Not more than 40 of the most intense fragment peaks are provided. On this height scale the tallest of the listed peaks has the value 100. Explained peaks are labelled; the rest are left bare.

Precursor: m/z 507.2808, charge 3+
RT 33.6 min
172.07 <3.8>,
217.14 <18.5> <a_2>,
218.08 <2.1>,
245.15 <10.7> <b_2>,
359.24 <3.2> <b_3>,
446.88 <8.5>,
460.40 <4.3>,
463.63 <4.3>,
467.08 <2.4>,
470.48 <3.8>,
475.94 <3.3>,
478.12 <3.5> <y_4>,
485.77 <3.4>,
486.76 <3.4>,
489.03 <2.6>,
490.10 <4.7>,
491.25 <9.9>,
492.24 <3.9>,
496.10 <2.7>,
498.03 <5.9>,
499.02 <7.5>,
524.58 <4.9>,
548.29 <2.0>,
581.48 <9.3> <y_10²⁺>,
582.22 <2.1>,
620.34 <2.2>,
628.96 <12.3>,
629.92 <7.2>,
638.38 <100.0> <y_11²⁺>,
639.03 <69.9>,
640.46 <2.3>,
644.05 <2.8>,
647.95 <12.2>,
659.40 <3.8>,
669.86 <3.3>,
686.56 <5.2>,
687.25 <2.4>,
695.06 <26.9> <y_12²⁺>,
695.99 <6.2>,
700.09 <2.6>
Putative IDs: {"MINNQTLARPYAK": "99%"}
Monoisotopic mass: 1518.7977 Da | Error: +15.0 ppm | Measured neutral mass: 1518.821 Da | Order taken from the database: N4-R9, P10-K13

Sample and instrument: Sample details: organism: Azotobacter chroococcum; strain: NCIMB 8003; material: cells. The digesting enzyme was trypsin. The measurements used Orbitrap Fusion as the mass spectrometer and CID for fragmentation. The fragment scans are low resolution (about ±0.5 m/z).